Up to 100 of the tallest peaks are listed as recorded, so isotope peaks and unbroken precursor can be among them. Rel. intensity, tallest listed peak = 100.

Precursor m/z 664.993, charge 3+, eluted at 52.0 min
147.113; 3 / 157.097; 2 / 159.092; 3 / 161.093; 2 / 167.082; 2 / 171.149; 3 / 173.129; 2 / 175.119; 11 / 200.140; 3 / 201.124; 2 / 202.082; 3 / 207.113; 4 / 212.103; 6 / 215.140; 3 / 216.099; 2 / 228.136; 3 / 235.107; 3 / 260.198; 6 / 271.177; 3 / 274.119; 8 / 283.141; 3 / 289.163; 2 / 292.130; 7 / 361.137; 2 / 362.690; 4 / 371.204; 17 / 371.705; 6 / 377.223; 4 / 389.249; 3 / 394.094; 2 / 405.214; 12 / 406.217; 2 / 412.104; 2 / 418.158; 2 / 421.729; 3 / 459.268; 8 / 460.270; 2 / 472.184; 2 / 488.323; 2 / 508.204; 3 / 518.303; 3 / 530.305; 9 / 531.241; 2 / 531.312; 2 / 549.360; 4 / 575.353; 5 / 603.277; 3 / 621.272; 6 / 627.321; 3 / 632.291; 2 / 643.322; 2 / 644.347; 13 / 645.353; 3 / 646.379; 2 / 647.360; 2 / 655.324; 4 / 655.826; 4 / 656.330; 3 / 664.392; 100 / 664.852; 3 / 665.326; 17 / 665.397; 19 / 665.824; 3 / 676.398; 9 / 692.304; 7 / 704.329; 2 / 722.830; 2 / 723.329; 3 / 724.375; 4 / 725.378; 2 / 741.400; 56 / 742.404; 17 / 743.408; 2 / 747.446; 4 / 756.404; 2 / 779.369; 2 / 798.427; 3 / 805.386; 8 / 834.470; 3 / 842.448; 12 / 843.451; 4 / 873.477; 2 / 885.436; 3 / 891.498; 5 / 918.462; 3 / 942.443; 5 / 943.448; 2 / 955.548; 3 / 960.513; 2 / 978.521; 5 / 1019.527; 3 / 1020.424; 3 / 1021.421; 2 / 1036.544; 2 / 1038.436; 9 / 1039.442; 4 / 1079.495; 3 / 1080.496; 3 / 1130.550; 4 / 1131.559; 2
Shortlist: {"FSGTDLTNSDITPNAGLNR": "99%"}
PTMs: none | Share of listed intensity explained: 44% | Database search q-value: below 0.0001 | Residues whose order the peaks leave open: F1-S2, T4-D5, L6-D10, G16-L17
Annotation: 175.119 = y1, 200.140 = int(LN-28), 202.082 = int(NS), 207.113 = a2, 212.103 = int(PN), 215.140 = int(LT), 216.099 = int(TN), 228.136 = int(LN), 235.107 = b2, 274.119 = b3-18, 283.141 = int(PNA), 289.163 = y2, 292.130 = b3, 361.137 = int(SGTD), 362.690 = y7-17(2+), 371.204 = y7(2+), 371.705 = y7(2+) isotope, 418.158 = int(TNSD), 421.729 = y8(2+), 459.268 = y4, 460.270 = y4 isotope, 508.204 = b5, 530.305 = y5, 531.312 = y5 isotope, 603.277 = b6-18, 627.321 = y6-17, 644.347 = y6, 645.353 = y6 isotope, 704.329 = b7-18, 724.375 = y7-17, 725.378 = y7-17 isotope, 741.400 = y7, 742.404 = y7 isotope, 743.408 = y7 2nd isotope, 842.448 = y8, 843.451 = y8 isotope, 1020.424 = b10-18, 1021.421 = b10-18 isotope, 1038.436 = b10, 1039.442 = b10 isotope
Likely also present: AAGVNITSGGGMSGSATSVTIR, charge 3, m/z 665.34; its peaks: 389.249 = y3, 488.323 = y4, 575.353 = y5, 676.398 = y6, 834.470 = y8, 978.521 = y10

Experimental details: The sample was taken from Maribacter sp. MAR_2009_72. Conditions of this sample: strain: MAR_2009_72 (DSM 29384); material: cells; medium: HaHa_100V with 0.3 g/L casamino acids; treatment: galactose; dose: 2 g/L; time: harvest at OD600 0.25. Protease used: trypsin. Instrument and fragmentation method: Q Exactive HF, HCD.